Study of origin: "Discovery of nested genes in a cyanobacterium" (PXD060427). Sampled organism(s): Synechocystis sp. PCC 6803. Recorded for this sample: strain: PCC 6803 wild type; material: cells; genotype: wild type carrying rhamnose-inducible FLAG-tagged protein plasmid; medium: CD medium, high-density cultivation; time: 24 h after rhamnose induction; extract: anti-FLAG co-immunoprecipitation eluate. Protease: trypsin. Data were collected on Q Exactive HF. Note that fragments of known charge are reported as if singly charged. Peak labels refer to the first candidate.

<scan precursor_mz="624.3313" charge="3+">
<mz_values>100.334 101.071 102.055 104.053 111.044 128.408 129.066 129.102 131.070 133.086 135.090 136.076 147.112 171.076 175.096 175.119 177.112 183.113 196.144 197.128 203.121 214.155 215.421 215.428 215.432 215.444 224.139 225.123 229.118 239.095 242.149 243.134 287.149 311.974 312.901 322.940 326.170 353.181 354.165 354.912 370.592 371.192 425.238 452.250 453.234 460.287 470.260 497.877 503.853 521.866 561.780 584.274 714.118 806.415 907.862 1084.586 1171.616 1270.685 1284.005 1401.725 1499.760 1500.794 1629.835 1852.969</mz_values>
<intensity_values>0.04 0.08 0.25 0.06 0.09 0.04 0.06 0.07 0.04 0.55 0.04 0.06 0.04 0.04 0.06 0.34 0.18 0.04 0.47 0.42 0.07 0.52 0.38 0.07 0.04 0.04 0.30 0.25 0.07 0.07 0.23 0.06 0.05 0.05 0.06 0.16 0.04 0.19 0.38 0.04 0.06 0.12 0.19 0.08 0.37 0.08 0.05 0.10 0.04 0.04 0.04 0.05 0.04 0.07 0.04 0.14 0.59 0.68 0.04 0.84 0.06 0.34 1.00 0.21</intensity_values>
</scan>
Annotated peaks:
175.12: y1
460.29: y4
1084.59: y11
1171.62: y12
1270.69: y13
1401.73: y14
1500.79: y15
1629.84: y16
242.15: b2
371.19: b3
470.26: b4
806.42: y16-H2O++
224.14: b2-H2O
225.12: b2-NH3
353.18: b3-H2O
354.17: b3-NH3
452.25: b4-H2O
453.23: b4-NH3
584.27: b5-NH3
101.07: a1
214.16: a2
129.07: GA internal
229.12: EV internal
243.13: LE internal
102.06: imm(E)
104.05: imm(M)
Best match: QLEVMVSGPGAGRETAIR (90%)
Modifications: none; Calculated mass: 1869.9731 Da; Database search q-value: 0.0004; Neutral mass: 1869.972 Da; Stretches of unproven order: Q1-L2, G8-E14, T15-I17